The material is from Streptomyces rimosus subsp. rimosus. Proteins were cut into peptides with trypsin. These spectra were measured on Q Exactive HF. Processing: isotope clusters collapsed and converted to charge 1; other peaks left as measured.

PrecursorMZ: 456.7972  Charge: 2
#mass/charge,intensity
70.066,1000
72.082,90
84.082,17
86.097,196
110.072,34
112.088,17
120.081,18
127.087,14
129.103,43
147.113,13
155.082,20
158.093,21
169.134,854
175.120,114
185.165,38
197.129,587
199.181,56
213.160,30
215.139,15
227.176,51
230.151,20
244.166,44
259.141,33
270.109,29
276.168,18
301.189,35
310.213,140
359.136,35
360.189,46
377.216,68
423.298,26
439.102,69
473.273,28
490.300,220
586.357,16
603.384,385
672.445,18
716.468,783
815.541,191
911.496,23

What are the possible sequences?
{"PVIILTTR": "confident, 99%"}

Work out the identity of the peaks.
70.066: imm. P
169.134: a2
716.468: y6
197.129: b2
603.384: y5
490.300: y4
86.097: imm. L/I
815.541: y7
310.213: b3
175.120: y1
72.082: imm. V
377.216: y3
199.181: int. II-28
227.176: int. II
360.189: y3-17
185.165: int. VI-28
259.141: y2-17
213.160: int. VI
473.273: y4-17
423.298: b4
158.093: y1-17
276.168: y2
112.088: imm. R-17
586.357: y5-17
215.139: int. LT